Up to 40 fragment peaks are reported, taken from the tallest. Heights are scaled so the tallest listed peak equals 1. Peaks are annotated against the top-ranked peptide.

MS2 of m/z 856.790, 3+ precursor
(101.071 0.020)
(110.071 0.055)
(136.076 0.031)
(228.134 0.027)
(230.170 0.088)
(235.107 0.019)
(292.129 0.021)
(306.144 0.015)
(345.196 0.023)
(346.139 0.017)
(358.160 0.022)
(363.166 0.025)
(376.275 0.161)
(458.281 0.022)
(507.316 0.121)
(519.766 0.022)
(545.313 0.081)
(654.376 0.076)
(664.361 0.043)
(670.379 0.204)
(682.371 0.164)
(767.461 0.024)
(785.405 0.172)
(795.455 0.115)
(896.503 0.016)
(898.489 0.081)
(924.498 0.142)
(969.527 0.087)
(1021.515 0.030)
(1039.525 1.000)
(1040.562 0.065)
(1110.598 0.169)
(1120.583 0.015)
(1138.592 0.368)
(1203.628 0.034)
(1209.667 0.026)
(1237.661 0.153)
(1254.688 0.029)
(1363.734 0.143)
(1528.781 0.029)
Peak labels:
mz,ion
101.071,imm. Q
110.071,imm. H
136.076,imm. Y
228.134,internal VQ
230.170,tag ion
235.107,internal YA
292.129,internal QY
306.144,internal YAA
345.196,b1
358.160,internal IED
363.166,internal QYA
376.275,y1
458.281,b2
507.316,y2
545.313,b3
654.376,a4
664.361,b4-H2O
670.379,y3
682.371,b4
767.461,a5
785.405,y4
795.455,b5
896.503,a6
898.489,y5
924.498,b6
969.527,y6
1021.515,b7-H2O
1039.525,b7
1040.562,y7
1110.598,a8
1120.583,b8-H2O
1138.592,b8
1203.628,y8
1209.667,a9
1237.661,b9
1528.781,b11
Top hit: [TMT6plex]-DLSHIEDVVQYAAIDYMK[TMT6plex] (prob. 0.99)
Modifications: a TMT 6/10/11-plex tag on the N-terminus and a TMT 6/10/11-plex tag on K18; Chemical formula: C110[13C]8H184N24[15N]2O35S; Calculated monoisotopic mass: 2567.3347 Da; Backbone bonds with an ion: 17 of 17

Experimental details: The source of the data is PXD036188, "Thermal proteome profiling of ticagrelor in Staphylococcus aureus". The biological material was derived from Staphylococcus aureus. Protein cleavage by trypsin. MS used: Q Exactive.